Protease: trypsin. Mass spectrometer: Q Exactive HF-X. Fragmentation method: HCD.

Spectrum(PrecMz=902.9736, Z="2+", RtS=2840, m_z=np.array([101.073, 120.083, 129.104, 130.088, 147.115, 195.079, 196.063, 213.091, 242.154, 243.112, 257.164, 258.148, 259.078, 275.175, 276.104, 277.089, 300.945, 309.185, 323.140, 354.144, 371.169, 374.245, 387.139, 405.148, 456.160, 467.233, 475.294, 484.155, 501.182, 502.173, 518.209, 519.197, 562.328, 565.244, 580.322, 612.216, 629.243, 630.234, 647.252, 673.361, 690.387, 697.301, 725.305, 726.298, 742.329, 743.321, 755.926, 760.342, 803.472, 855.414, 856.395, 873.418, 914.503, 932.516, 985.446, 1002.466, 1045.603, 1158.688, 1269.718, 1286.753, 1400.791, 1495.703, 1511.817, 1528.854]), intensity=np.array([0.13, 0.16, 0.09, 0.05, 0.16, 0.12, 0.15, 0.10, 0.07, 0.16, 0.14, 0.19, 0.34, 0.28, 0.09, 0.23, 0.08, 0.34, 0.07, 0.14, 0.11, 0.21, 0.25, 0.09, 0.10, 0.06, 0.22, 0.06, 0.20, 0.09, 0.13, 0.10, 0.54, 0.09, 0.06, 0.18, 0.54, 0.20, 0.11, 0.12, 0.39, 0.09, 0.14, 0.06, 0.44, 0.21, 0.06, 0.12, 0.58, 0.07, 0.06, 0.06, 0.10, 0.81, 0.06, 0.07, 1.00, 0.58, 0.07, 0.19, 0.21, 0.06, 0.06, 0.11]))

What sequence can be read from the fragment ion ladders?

Taking the precursor at m/z 902.9736 with its charge of 2+, we get a neutral mass of 1803.933 Da.

y series, reading in from the C-terminus, initial value water plus a proton (19.018):
y1 147.115: +128.097 = K
y2 275.175: +128.060 = Q
y3 374.245: +99.070 = V
y4 475.294: +101.049 = T
y5 562.328: +87.034 = S
y6 690.387: +128.059 = Q
y7 803.472: +113.085 = L/I
y8 932.516: +129.044 = E
y9 1045.603: +113.087 = L/I
y10 1158.688: +113.085 = L/I
y11 1286.753: +128.065 = Q
y12 1400.791: +114.038 = N
y13 1528.854: +128.063 = Q
Whole peptide (MH+) minus the last y ion: 276.09 = maybe E + M(+15.99); order not shown

b ions: N-terminus first, starting mass one proton (1.007):
b2 277.089: +276.082 = maybe E + M(+15.99); order not shown
b3 405.148: +128.059 = Q
b4 519.197: +114.049 = N
b5 647.252: +128.055 = Q
b6 760.342: +113.090 = L/I
b7 873.418: +113.076 = L/I
b8 1002.466: +129.048 = E

What the steps support is [276.082 Da]QNQLLELQSTVQK; they leave the rest open. L = Leu or Ile.

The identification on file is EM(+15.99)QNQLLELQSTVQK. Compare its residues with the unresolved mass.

- EM(+15.99): calculated 276.078, observed 276.082
The whole peptide comes to 1803.904 Da, against 1803.933 measured.

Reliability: secure
Annotated peaks: 1045.603 (y9) | 932.516 (y8) | 803.472 (y7) | 1158.688 (y10) | 629.243 (b5-H2O) | 562.328 (y5) | 742.329 (b6-H2O) | 690.387 (y6) | 259.078 (b2-H2O) | 275.175 (y2) | 387.139 (b3-H2O) | 277.089 (b2) | 475.294 (y4) | 374.245 (y3) | 1400.791 (y12) | 501.182 (b4-H2O) | 258.148 (y2-NH3) | 1286.753 (y11) | 243.112 (int. QN) | 147.115 (y1) | 257.164 (y2-H2O) | 518.209 (int. M(+15.99)QNQ) | 101.073 (imm. Q) | 673.361 (y6-NH3) | 760.342 (b6) | 1528.854 (y13) | 647.252 (b5) | 213.091 (b2-CH4SO) | 914.503 (y8-H2O) | 519.197 (b4) | 405.148 (b3) | 129.104 (y1-H2O) | 276.104 (int. M(+15.99)Q) | 855.414 (b7-H2O) | 242.154 (int. QL) | 1269.718 (y11-NH3) | 1002.466 (b8) | 755.926 (y13-H2O^2) | 1511.817 (y13-NH3) | 985.446 (b8-NH3) | 873.418 (b7) | 856.395 (b7-NH3) | 130.088 (y1-NH3)